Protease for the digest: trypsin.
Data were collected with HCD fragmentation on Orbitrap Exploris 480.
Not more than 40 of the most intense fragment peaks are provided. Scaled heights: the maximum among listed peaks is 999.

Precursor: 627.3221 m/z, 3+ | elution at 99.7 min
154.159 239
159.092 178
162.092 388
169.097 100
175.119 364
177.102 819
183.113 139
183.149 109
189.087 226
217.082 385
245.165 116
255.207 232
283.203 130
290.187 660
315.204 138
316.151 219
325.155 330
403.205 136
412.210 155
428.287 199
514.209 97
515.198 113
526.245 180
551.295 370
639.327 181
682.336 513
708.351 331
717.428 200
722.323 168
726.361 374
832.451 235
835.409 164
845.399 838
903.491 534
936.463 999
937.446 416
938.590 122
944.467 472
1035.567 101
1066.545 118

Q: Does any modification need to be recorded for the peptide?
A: None to report.

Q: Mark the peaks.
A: {"175.119": "y1", "551.295": "y4", "682.336": "y5", "845.399": "y6", "944.467": "y7", "526.245": "b5", "639.327": "b6", "726.361": "b7", "412.210": "b8++", "1035.567": "b10", "169.097": "b2-H2O", "708.351": "b7-H2O", "403.205": "b8-H2O++"}

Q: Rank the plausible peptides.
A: VSMHALSPIVYMNYVR
ID confidence: very strong, 99%

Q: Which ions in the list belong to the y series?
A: y1, y4, y5, y6 and y7.

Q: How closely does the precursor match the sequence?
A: The error is -2.1 ppm relative to the theoretical m/z of 627.3234.

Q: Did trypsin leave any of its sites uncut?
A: No.

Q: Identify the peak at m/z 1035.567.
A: m/z 1035.567 = b10; the first 10 residues (VSMHALSPIV), charge 1+.